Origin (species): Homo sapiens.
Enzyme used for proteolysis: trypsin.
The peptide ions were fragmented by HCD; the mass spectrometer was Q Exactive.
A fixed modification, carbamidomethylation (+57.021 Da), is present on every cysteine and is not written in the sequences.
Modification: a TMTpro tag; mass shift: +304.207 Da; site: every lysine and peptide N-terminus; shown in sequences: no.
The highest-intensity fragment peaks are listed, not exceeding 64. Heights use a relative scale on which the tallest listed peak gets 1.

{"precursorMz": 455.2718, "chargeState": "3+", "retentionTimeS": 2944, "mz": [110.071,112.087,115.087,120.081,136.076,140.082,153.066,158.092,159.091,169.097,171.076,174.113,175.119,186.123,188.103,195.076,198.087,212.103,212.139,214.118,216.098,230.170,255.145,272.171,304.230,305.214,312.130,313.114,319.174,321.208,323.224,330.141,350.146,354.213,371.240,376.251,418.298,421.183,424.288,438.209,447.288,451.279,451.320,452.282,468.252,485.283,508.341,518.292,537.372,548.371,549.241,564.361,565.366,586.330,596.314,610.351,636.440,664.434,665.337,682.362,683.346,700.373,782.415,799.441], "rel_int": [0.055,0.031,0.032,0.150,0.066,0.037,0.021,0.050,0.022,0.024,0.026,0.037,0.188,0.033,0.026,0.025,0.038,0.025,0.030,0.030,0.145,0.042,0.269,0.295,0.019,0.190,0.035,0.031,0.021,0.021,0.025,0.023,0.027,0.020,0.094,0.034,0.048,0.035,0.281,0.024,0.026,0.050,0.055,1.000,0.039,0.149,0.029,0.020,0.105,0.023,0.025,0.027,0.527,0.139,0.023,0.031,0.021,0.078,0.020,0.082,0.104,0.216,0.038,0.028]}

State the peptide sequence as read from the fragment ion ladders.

The precursor m/z of 455.2718 at charge 3+ translates to a neutral mass of 1362.794 Da.

y-ion series, C-terminus onward, starting at 19.018 (water plus a proton):
y1 175.119: +156.101 = R
y2 272.171: +97.052 = P
y3 371.240: +99.069 = V
y4 485.283: +114.043 = N
y5 586.330: +101.047 = T
y6 700.373: +114.043 = N
y7 799.441: +99.068 = V
Final y -> MH+: 564.36 = maybe F + L/I, after taking off the terminal +304.21; order not shown

The b ladder begins at 1.007 (a proton) and is read from the N-terminus:
b1 452.282: +451.275 = F with the terminal +304.21
b2 565.366: +113.084 = L/I
b3 664.434: +99.068 = V

Spectrum assigned to FIVNTNVPR (calc. 1362.794 Da). The steps do not tell L from I, so the letters chosen there are not shown by the ladders.

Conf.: 99%
Marked peaks: y1 175.119, y2 272.171, y3 371.240, y3(2+) 186.123, y4 485.283, y5 586.330, y6 700.373, y7 799.441, b1 452.282, b2 565.366, b3 664.434, y1-17 158.092, y2-17 255.145, y3-17 354.213, y4-17 468.252, y6-18 682.362, y6-17 683.346, y7-17 782.415, a1 424.288, a2 537.372, a3 636.440, NT-28 internal 188.103, NT-18 internal 198.087, VN internal 214.118, NT internal 216.098, NTN-18 internal 312.130, NTN internal 330.141, imm(R-17) 112.087, imm(F) 120.081, whole tag 305.214